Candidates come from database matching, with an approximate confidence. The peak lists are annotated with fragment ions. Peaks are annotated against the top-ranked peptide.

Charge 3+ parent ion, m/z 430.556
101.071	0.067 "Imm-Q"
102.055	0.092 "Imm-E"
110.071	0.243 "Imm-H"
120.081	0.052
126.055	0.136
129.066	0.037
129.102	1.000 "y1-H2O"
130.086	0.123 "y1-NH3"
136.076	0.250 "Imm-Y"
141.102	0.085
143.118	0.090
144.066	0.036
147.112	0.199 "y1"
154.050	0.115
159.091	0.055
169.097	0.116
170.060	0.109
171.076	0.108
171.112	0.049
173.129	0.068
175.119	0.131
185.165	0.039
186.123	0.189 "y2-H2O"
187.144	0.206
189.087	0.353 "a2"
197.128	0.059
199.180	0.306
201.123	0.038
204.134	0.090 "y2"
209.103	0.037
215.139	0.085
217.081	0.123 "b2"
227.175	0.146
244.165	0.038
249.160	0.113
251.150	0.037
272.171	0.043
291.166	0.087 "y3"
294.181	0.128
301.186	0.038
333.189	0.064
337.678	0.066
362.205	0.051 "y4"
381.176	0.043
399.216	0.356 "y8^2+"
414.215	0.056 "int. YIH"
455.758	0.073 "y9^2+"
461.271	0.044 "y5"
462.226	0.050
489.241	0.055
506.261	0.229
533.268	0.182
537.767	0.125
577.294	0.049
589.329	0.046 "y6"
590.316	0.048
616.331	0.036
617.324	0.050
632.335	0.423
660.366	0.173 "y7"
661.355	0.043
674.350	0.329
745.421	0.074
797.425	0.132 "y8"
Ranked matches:
  SEYIHAQVASGK [99%]
Modifications: none
Chemical formula: C56H88N16O19
Calculated mass: 1288.6412 Da
Intensity explained: 46%
Backbone bonds with an ion: 10 of 11
Order taken from the database: S1-E2

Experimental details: Sample: Homo sapiens. Recorded for this sample: material: lung tissue; clinical group: adjacent non-malignant lung tissue; method: nanoLC-MS/MS, Q Exactive Plus, data-dependent, label-free. Frag. method: HCD.